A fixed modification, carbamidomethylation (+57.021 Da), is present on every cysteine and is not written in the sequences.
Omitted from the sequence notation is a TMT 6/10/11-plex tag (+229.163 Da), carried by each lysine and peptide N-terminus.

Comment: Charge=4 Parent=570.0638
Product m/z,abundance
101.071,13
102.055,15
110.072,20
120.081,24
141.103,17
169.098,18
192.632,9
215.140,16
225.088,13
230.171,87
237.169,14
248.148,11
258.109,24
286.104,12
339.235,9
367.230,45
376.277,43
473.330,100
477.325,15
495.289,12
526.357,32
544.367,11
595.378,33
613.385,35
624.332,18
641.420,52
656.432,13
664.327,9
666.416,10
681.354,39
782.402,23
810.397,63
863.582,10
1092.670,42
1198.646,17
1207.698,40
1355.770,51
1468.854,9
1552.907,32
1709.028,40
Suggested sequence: HQEGEIFDTEKEK, confident
Calculated mass: 2276.2257 Da; Cleavages seen: 8 of 12; Residues whose order the peaks leave open: I6-F7, T9-E12
Marked peaks:
| m/z | ion |
|---|---|
| 376.277 | y1+ |
| 1092.670 | y5+ |
| 1207.698 | y6+ |
| 367.230 | b1+ |
| 495.289 | b2+ |
| 248.148 | b2++ |
| 624.332 | b3+ |
| 681.354 | b4+ |
| 810.397 | b5+ |
| 664.327 | b4-NH3+ |
| 339.235 | a1+ |
| 782.402 | a5+ |
| 101.071 | Imm-Q |
| 102.055 | Imm-E |
| 110.072 | Imm-H |
| 120.081 | Imm-F |
| 230.171 | tag ion |

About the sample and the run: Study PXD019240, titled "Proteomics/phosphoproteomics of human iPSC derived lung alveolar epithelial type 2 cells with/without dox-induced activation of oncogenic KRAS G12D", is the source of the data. In terms of species, the sample is from Homo sapiens. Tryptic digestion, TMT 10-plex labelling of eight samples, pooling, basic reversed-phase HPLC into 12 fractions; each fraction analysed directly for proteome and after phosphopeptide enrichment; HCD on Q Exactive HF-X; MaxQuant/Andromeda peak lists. Sample details: strain: iPSC line with NKX2-1 GFP and SFTPC tdTomato reporters; material: iPSC-derived alveolar epithelial type 2 cells; genotype: doxycycline-inducible KRAS G12D in AAVS1; extract: whole proteome; tmt mix: doxycycline vs vehicle. The enzyme used for digestion was trypsin. The instrument was Q Exactive HF-X. Charge deconvolution was applied to those fragments whose charge was readable.